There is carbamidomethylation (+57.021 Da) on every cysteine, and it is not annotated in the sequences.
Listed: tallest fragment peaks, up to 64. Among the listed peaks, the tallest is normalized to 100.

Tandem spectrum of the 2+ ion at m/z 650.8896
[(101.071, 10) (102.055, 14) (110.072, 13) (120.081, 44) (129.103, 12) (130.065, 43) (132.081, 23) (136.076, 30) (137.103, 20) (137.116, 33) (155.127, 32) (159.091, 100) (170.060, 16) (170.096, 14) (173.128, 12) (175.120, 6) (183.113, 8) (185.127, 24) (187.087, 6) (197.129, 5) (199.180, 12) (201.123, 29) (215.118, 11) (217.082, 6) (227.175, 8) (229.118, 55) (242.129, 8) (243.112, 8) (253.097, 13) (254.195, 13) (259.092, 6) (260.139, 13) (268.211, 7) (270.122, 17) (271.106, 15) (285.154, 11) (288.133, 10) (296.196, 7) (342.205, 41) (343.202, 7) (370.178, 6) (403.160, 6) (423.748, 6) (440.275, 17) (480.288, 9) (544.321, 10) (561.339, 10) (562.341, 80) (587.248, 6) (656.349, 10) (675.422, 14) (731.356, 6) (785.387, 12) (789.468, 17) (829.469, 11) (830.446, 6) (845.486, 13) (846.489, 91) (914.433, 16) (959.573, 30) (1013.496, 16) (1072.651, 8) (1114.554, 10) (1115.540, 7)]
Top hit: LDLLGNLPGSK[+8.0142]R[+10.0083]
Confidence: 0.99
Formula: C44[13C]12H99N11[15N]6O17 | Theoretical neutral mass: 1299.7630 Da | Error: +1.3 ppm | Bond coverage: 7 of 11 | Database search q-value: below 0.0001 | From protein: Proliferation marker protein Ki-67 (MKI67, P46013) | Order not shown by the fragments: L1-D2, P8-K11
Assignments: 185.127: y1, 201.123: a2, 229.118: b2, 285.154: LGN internal, 342.205: b3, 423.748: y8^2, 480.288: y9^2, 562.341: y5, 675.422: y6, 789.468: y7, 829.469: y8-NH3, 846.489: y8, 959.573: y9, 1072.651: y10

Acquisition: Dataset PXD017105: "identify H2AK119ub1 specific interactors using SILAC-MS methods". Species sampled: Homo sapiens. Sample details: strain: HEK293T; material: nuclear extract pull-down; extract: mononucleosome pull-down, in-gel digest; bait: H2AK119ub1 mononucleosome and unmodified H2A mononucleosome mixed. Proteolysis: trypsin. Acquired on Q Exactive with HCD.